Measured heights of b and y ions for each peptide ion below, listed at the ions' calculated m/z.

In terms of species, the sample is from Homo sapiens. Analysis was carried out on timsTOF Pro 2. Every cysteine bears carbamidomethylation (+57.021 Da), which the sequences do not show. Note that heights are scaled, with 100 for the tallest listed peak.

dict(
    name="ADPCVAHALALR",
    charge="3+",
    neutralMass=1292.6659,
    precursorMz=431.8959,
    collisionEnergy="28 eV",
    msms=[(272.184, 20, "y5 2+"), (340.714, 59, "y6 2+"), (359.240, 39, "y3"), (425.767, 13, "y8 2+"), (468.224, 15, "b9 2+"), (472.324, 48, "y4"), (505.782, 47, "y9 2+"), (543.361, 46, "y5"), (554.308, 100, "y10 2+"), (680.420, 29, "y6"), (751.457, 40, "y7"), (850.526, 66, "y8"), (1010.556, 20, "y9")]
)

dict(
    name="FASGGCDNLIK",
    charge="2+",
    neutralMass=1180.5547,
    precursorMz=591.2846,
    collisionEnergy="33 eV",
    msms=[(487.324, 65, "y4"), (602.351, 100, "y5"), (819.403, 49, "y7"), (876.424, 46, "y8"), (922.372, 32, "b9"), (963.456, 83, "y9"), (1034.494, 38, "y10")]
)

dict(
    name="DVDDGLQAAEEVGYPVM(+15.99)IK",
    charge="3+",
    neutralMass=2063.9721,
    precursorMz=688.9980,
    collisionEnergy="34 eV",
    msms=[(260.197, 5, "y2"), (302.180, 10, "y5 2+"), (330.130, 20, "b3"), (383.712, 13, "y6 2+"), (407.232, 14, "y3"), (445.157, 12, "b4"), (461.757, 11, "y8 2+"), (502.178, 22, "b5"), (506.301, 12, "y4"), (526.278, 1, "y9 2+"), (590.800, 9, "y10 2+"), (603.353, 100, "y5"), (615.262, 25, "b6"), (661.837, 10, "y12 2+"), (725.866, 5, "y13 2+"), (743.321, 23, "b7"), (766.417, 23, "y6"), (814.358, 31, "b8"), (823.438, 81, "y7"), (885.395, 25, "b9"), (922.507, 15, "y8"), (1014.437, 14, "b10"), (1051.549, 9, "y9"), (1143.480, 18, "b11"), (1180.592, 8, "y10"), (1242.548, 3, "b12"), (1251.629, 6, "y11"), (1299.570, 6, "b13"), (1322.666, 4, "y12")]
)

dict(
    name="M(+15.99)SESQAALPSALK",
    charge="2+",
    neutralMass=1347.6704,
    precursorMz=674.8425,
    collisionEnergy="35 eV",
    msms=[(235.075, 42, "b2"), (364.117, 28, "b3"), (418.266, 75, "y4"), (451.149, 73, "b4"), (515.319, 32, "y5"), (628.403, 36, "y6"), (650.245, 100, "b6"), (699.440, 74, "y7"), (721.282, 56, "b7"), (770.477, 39, "y8"), (834.366, 50, "b8"), (898.536, 21, "y9"), (985.568, 74, "y10"), (1201.642, 58, "y12")]
)

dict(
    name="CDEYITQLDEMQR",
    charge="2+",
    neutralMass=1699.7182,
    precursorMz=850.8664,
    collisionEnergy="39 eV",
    msms=[(276.065, 41, "b2"), (405.107, 34, "b3"), (434.218, 26, "y3"), (568.171, 100, "b4"), (678.288, 31, "y5"), (681.255, 36, "b5"), (782.303, 27, "b6"), (791.372, 43, "y6"), (919.430, 28, "y7"), (1020.478, 35, "y8"), (1023.445, 38, "b8"), (1133.562, 16, "y9"), (1296.625, 19, "y10")]
)